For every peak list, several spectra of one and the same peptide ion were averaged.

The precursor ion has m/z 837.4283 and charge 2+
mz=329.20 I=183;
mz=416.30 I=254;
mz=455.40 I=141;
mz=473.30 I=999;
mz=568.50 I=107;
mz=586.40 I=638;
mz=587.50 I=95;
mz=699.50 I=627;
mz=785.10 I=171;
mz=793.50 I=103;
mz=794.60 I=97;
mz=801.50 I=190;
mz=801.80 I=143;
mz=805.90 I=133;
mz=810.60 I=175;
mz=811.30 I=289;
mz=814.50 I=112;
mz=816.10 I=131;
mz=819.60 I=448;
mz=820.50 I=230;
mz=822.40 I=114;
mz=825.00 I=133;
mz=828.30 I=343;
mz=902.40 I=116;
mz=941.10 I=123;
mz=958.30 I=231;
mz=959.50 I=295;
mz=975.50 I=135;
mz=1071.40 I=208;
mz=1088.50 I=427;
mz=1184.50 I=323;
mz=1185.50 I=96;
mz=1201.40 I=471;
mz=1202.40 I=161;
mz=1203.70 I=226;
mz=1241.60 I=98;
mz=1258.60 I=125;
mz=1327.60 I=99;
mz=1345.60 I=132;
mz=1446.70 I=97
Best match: INNEDELFLLGSGPR
How sure: 99%
Intensity explained: 50%
Species: Schizosaccharomyces pombe
Annotated peaks:
mz=329.20 I=183 id=y3;
mz=416.30 I=254 id=y4;
mz=455.40 I=141 id=?;
mz=473.30 I=999 id=y5;
mz=568.50 I=107 id=?;
mz=586.40 I=638 id=y6;
mz=587.50 I=95 id=y6 13C;
mz=699.50 I=627 id=y7;
mz=785.10 I=171 id=?;
mz=793.50 I=103 id=?;
mz=794.60 I=97 id=?;
mz=801.50 I=190 id=?;
mz=801.80 I=143 id=?;
mz=805.90 I=133 id=?;
mz=810.60 I=175 id=?;
mz=811.30 I=289 id=b7-NH3;
mz=814.50 I=112 id=?;
mz=816.10 I=131 id=?;
mz=819.60 I=448 id=?;
mz=820.50 I=230 id=?;
mz=822.40 I=114 id=?;
mz=825.00 I=133 id=?;
mz=828.30 I=343 id=?;
mz=902.40 I=116 id=?;
mz=941.10 I=123 id=?;
mz=958.30 I=231 id=?;
mz=959.50 I=295 id=y9;
mz=975.50 I=135 id=b8;
mz=1071.40 I=208 id=?;
mz=1088.50 I=427 id=b9 or y10;
mz=1184.50 I=323 id=?;
mz=1185.50 I=96 id=?;
mz=1201.40 I=471 id=?;
mz=1202.40 I=161 id=?;
mz=1203.70 I=226 id=y11;
mz=1241.60 I=98 id=b11-NH3;
mz=1258.60 I=125 id=b11;
mz=1327.60 I=99 id=?;
mz=1345.60 I=132 id=b12;
mz=1446.70 I=97 id=y13

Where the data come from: The sample was sourced from Schizosaccharomyces pombe. Frag. method: CID. Fragments were measured at unit resolution, so match them within 0.5 m/z.